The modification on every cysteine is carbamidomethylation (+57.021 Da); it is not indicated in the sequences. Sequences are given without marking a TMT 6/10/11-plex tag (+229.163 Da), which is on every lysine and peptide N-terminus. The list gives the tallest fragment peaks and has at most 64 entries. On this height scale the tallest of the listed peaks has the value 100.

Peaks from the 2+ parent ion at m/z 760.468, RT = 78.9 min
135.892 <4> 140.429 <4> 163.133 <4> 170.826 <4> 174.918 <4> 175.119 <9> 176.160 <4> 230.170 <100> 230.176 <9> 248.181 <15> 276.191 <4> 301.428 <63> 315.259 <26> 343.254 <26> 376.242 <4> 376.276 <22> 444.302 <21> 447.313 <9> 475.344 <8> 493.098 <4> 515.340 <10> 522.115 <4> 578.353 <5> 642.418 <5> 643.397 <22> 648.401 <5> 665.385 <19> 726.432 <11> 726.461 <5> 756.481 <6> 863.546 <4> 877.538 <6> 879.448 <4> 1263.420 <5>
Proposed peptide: ITAQLVSMAK - 0.99
Calculated mass: 1518.9209 Da
Matched intensity: 60%
Backbone bonds with an ion: 9 of 9
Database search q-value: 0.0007
Stretches of unproven order: none
Peak assignments:
m/z 376.28: y1
m/z 447.31: y2
m/z 578.35: y3
m/z 665.39: y4
m/z 877.54: y6
m/z 343.25: b1
m/z 444.30: b2
m/z 515.34: b3
m/z 643.40: b4
m/z 756.48: b5
m/z 315.26: a1
m/z 230.17: intact tag

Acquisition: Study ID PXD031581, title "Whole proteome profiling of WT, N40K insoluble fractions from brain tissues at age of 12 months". Source species: Mus musculus. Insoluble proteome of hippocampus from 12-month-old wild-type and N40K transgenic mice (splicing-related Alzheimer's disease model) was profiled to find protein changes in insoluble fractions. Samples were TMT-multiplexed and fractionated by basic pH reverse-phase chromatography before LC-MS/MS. Sample details: run type: fraction series; material: hippocampus; time: 12 months of age; extract: RIPA-insoluble fraction (8 M urea, 2% SDS); tmt mix: wild type and N40K transgenic; fraction: 35. The digest was prepared with trypsin. Spectra were recorded on Q Exactive HF using HCD fragmentation.